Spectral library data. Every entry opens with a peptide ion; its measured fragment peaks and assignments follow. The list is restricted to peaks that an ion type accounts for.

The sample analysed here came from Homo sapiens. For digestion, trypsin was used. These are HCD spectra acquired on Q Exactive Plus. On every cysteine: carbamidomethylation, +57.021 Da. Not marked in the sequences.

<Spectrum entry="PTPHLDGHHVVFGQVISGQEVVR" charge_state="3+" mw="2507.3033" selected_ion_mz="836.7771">
<m_z>1516.842 1417.779 1318.711 1171.641 1155.615 1114.627 1107.084 1098.582 1038.554 986.564 982.011 924.505 887.496 868.463 867.963 855.409 831.102 830.781 827.451 811.415 802.410 774.410 770.743 761.883 718.352 698.357 697.856 687.381 669.339 660.341 595.807 586.804 546.273 537.269 496.744 487.739 433.221 235.119 199.107 175.120 171.113 110.071</m_z>
<height>0.130 0.335 0.552 0.539 0.344 0.157 0.142 0.070 0.223 0.372 0.141 0.084 1.000 0.129 0.102 0.126 0.212 0.144 0.097 0.356 0.099 0.888 0.434 0.374 0.111 0.113 0.083 0.387 0.144 0.070 0.376 0.094 0.403 0.116 0.513 0.081 0.130 0.187 0.222 0.108 0.202 0.221</height>
<ann>"y(14)" "y(13)" "y(12)" "y(11)" "y(21)^2+" "y(10)" "y(20)^2+" "y(20)-NH3^2+" "y(19)^2+" "y(9)" "y(18)^2+" "y(17)^2+" "y(8)" "b(16)^2+ M+1" "b(16)^2+" "b(8)" "precursor-NH3^3+" "precursor-H2O^3+" "y(15)^2+" "b(15)^2+" "b(15)-H2O^2+" "y(7)" "y(21)^3+" "b(14)^2+" "b(7)" "b(13)^2+ M+1" "b(13)^2+" "y(6)" "b(12)^2+" "b(12)-H2O^2+" "b(11)^2+" "b(11)-H2O^2+" "b(10)^2+" "b(10)-H2O^2+" "b(9)^2+" "b(9)-H2O^2+" "b(4)" "internal PH" "b(2)" "y(1)" "a(2)" "imm H"</ann>
</Spectrum>
Confidence: high, 99%